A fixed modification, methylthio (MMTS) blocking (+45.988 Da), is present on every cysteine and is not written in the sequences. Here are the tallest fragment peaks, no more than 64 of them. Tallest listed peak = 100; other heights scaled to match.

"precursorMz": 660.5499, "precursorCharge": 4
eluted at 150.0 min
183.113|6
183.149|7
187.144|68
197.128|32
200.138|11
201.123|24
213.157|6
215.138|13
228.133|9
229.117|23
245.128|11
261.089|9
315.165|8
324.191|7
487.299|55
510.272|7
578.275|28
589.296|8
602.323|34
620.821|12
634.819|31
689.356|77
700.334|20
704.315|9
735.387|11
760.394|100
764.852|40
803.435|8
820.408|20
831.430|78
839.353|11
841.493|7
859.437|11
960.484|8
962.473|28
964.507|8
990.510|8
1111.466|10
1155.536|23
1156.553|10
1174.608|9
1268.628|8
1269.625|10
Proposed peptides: {"AKDPHAYISGDIMECMAASDNVVR": 0.99}
Modified residues: only the fixed ones; Formula: C109H175N31O37S4; Precursor mass error: +2.2 ppm; Intensity explained: 69%; Bonds covered: 12 of 23; Protein match: Mannose-6-phosphate isomerase (PMI40, P29952); Position in protein: 277-300; Precursor neutral mass: 2638.170 Da; Stretches of unproven order: A1-K2, P4-D11, N21-R24
Peak labels:
* 183.113 = b2-NH3
* 200.138 = b2
* 201.123 = internal IS
* 229.117 = internal DI
* 261.089 = internal ME
* 315.165 = b3
* 487.299 = y4
* 578.275 = b11 2+
* 602.323 = y5
* 634.819 = b12 2+
* 689.356 = y6
* 700.334 = b13 2+
* 760.394 = y7
* 764.852 = b14 2+
* 831.430 = y8
* 839.353 = b15 2+
* 962.473 = y9
* 1111.466 = y10
* 1155.536 = b11
* 1268.628 = b12
* 1269.625 = b12 isotope

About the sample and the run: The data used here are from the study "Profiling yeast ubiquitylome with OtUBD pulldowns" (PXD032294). Organism(s): Saccharomyces cerevisiae. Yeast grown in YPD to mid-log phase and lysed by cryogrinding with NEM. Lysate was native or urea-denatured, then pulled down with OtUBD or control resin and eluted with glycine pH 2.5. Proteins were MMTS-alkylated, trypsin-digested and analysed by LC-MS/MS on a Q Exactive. Experimental condition: material: whole cell lysate, affinity pulldown eluate; medium: YPD; time: mid-exponential phase. The proteins had been digested by trypsin. Acquired on Q Exactive.